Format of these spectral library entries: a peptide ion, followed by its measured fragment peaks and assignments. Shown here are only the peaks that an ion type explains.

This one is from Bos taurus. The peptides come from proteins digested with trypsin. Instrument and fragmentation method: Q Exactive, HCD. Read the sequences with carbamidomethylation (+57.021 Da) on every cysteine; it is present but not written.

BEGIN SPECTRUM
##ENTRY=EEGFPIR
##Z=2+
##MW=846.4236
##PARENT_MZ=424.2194
(175.119,197) = y1
(231.097,112) = a2
(241.082,150) = b2-H2O
(259.092,34) = b2
(288.203,41) = y2
(298.105,42) = b3-H2O
(368.230,87) = y3-NH3
(385.256,1000) = y3
(589.346,445) = y5
END SPECTRUM
Conf.: 99%